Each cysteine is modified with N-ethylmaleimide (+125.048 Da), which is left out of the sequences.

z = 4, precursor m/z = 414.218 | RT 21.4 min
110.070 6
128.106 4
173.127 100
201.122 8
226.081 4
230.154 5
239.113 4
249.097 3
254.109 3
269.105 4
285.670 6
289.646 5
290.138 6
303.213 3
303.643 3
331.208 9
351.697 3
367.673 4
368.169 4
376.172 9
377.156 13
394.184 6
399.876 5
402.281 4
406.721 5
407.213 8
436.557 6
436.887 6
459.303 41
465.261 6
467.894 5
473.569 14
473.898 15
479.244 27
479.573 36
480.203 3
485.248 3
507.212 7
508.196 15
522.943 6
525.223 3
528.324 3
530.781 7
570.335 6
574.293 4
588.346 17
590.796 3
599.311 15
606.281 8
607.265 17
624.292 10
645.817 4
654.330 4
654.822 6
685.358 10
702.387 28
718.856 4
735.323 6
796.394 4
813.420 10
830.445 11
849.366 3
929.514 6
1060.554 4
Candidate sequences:
* SLQQHMVQNEGVRK: confident, 99%
PTMs: none | Molecular formula: C68H116N24O22S | Calculated monoisotopic mass: 1652.8417 Da | Backbone bonds with an ion: 11 of 13 | Order not fixed by the main ion series: R13-K14
Interpreted peaks:
m/z 173.127: a2+
m/z 459.303: y4+
m/z 702.387: y6+
m/z 588.346: y5+
m/z 599.311: y10++
m/z 830.445: y7+
m/z 685.358: y6-NH3+
m/z 813.420: y7-NH3+
m/z 201.122: b2+
m/z 407.213: y7-NH3++
m/z 530.781: y9++
m/z 570.335: y5-H2O+
m/z 110.070: imm H
m/z 654.822: y11-NH3++
m/z 465.261: y8++
m/z 285.670: y5-H2O++
m/z 394.184: int QQH
m/z 929.514: y8+
m/z 522.943: y13+++
m/z 230.154: y4++
m/z 399.876: y10+++
m/z 406.721: y7-H2O++
m/z 654.330: y11-H2O++
m/z 718.856: y12-NH3++
m/z 1060.554: y9+
m/z 402.281: y3+
m/z 269.105: int HM
m/z 303.213: y2+
m/z 485.248: y12+++
m/z 525.223: int QQHM
m/z 351.697: y6++
m/z 590.796: y10-NH3++

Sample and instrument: Species in the dataset: Yarrowia lipolytica and Rhodotorula toruloides. Recorded for this sample: strain: IFO0880; material: cells; method: label-free data-dependent acquisition, Orbitrap Fusion Lumos. Protease: trypsin. These are HCD spectra.